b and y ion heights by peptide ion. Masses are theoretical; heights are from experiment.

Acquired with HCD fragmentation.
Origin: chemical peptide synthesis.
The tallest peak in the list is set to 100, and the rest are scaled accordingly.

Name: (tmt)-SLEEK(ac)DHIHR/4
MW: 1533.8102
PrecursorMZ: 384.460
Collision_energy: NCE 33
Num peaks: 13
175.119 38 y1
281.664 17 y4^2
312.178 43 y2
317.202 100 b1
339.178 10 y5^2
424.230 20 y6^2
425.262 25 y3
430.286 73 b2
488.752 16 y7^2
553.273 3 y8^2
559.329 13 b3
562.321 17 y4
677.348 10 y5

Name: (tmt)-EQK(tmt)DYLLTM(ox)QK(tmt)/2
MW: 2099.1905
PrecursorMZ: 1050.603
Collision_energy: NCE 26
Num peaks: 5
376.276 25 y1
752.417 25 y4
871.500 50 y10^2
959.556 100 b4
1141.649 75 y7

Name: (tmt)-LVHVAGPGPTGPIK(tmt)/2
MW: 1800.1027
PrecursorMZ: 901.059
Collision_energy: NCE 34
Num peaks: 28
343.254 50 b1
376.276 44 y1
442.323 71 b2
480.795 3 b8^2
498.308 2 y8^2
526.819 2 y9^2
579.382 100 b3
586.413 25 y3
608.356 2 b11^2
643.434 29 y4
678.450 67 b4
680.401 17 y12^2
729.935 7 y13^2
744.482 3 y5
749.487 55 b5
806.509 36 b6
841.534 26 y6
898.556 12 y7
960.583 9 b8
995.609 54 y8
1052.630 56 y9
1123.667 69 y10
1158.683 2 b10
1215.705 4 b11
1222.736 23 y11
1359.795 23 y12
1425.842 6 b13
1458.863 5 y13

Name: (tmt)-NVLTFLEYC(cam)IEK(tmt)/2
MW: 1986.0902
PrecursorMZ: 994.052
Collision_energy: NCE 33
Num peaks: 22
344.213 74 b1
376.276 75 y1
443.282 100 b2
505.318 42 y2
556.366 80 b3
618.402 20 y3
657.413 50 b4
778.433 28 y4
804.482 32 b5
917.566 30 b6
941.496 38 y5
1046.608 32 b7
1070.539 29 y6
1183.623 22 y7
1209.672 10 b8
1330.691 18 y8
1369.702 7 b9
1431.739 22 y9
1482.786 2 b10
1544.823 14 y10
1611.829 4 b11
1643.892 4 y11

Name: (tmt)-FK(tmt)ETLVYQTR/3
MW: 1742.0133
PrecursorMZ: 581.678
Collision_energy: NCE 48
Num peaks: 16
175.119 100 y1
276.167 20 y2
367.752 11 b2^2
377.239 28 b1
404.225 16 y3
432.273 54 b3^2
482.797 88 b4^2
539.339 40 b5^2
567.289 18 y4
588.873 11 b6^2
666.357 11 y5
779.441 9 y6
880.489 9 y7
964.587 4 b4
1009.531 5 y8
1077.671 2 b5

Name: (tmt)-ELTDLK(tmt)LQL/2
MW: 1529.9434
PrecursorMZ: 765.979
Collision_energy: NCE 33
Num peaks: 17
260.160 3 y2
359.213 62 b1
373.245 2 y3
472.297 30 b2
573.345 14 b3
579.860 65 b6^2
636.402 64 b7^2
688.371 84 b4
700.432 100 b8^2
730.502 18 y4
801.456 14 b5
843.586 48 y5
958.613 9 y6
1059.661 15 y7
1158.714 2 b6
1172.745 14 y8
1271.797 2 b7

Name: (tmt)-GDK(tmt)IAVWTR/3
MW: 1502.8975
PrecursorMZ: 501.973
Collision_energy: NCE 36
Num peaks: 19
175.119 83 y1
276.167 6 y2
287.192 3 b1
380.242 17 b3^2
402.219 37 b2
436.784 24 b4^2
462.246 9 y3
472.302 89 b5^2
521.837 100 b6^2
551.850 42 y7^2
561.314 10 y4
609.364 4 y8^2
614.876 27 b7^2
632.352 14 y5
665.400 32 b8^2
745.436 8 y6
759.477 1 b3
943.598 4 b5
1042.666 6 b6